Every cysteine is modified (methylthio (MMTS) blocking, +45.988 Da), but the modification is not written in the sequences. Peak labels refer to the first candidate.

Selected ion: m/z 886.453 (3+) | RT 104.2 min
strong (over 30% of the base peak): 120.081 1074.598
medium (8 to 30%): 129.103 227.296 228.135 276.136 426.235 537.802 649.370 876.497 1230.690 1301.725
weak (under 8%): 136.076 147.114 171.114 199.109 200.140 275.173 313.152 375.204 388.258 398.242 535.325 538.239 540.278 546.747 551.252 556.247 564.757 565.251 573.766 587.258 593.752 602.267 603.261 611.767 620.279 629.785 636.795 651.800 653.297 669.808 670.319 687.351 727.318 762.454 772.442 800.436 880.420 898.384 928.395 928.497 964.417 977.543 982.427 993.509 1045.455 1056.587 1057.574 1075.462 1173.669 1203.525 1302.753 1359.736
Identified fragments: y1 = 147.114; y2 = 275.173; y3 = 388.258; y4 = 535.325; y5 = 649.370; y6 = 762.454; y7 = 876.497; y8 = 977.543; y9 = 1074.598; y9++ = 537.802; y10 = 1173.669; y11 = 1230.690; y12 = 1301.725; b7 = 982.427; b8++ = 565.251; y1-H2O = 129.103; y9-H2O = 1056.587; y9-NH3 = 1057.574; b7-H2O = 964.417; b8-H2O++ = 556.247; b9-H2O++ = 620.279; b10-H2O++ = 669.808; internal VA = 171.114; internal PT = 199.109; internal QV-CO = 200.140; internal QV = 228.135; internal FQ = 276.136; internal PTN = 313.152; internal FQV = 375.204; internal PTNI = 426.235; internal PTNIN = 540.278; internal PTNINF = 687.351; imm. F = 120.081
Assignment: LK[+162.0528]DCLSNFQVAGVPTNINFLQK
Chance of being right: 0.90
Modifications: a hexose on K2; Formula: C117H189N29O37S2; Calculated monoisotopic mass: 2656.3241 Da; Backbone bonds with an ion: 14 of 21; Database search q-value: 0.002

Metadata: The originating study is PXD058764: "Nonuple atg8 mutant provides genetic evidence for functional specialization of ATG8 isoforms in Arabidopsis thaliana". This one is from Arabidopsis thaliana. Sample conditions: strain: Col-0; material: seedlings, 7-day-old; extract: streptavidin pull-down of biotinylated proteins, on-bead trypsin digest. Protein digestion was performed with trypsin. Mass spectrometer: Orbitrap Exploris 480. Fragmentation method: HCD.